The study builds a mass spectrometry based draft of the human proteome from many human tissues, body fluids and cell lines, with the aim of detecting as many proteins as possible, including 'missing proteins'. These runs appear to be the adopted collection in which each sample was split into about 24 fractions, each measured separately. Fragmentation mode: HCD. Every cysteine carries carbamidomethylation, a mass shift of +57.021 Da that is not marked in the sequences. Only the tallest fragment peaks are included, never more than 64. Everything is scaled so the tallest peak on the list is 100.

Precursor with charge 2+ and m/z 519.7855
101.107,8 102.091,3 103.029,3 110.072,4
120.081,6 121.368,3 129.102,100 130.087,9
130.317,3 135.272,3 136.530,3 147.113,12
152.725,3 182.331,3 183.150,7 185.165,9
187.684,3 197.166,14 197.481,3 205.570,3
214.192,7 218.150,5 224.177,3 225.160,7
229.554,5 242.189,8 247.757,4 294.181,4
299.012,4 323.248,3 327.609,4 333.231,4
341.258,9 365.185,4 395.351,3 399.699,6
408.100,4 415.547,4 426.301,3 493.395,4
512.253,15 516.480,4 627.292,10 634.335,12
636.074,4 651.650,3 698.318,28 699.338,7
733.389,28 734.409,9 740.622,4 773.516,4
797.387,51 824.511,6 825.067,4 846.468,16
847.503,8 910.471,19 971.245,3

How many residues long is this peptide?
Number of residues: 9.

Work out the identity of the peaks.
a1 = 101.107, immonium F = 120.081, y1-H2O = 129.102, y1-NH3 = 130.087, y1 = 147.113, a2 = 214.192, y2 = 218.150, b2-H2O = 224.177, b2-NH3 = 225.160, b2 = 242.189, b3-H2O = 323.248, b3 = 341.258, y3 = 365.185, y4 = 512.253, y6 = 698.318, y7-CH4SO = 733.389, y7 = 797.387, y8-CH4SO = 846.468, y8 = 910.471

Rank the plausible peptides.
KLVADFM(+15.99)AK (confident, 99%)

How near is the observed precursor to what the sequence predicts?
The calculated m/z comes out at 519.7863, for an error of -1.4 ppm.

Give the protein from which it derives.
Alcohol dehydrogenase 1A (ADH1A, P07327), residues 331 to 339; number of other genes with the same peptide: 2.

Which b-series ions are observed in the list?
b2 and b3.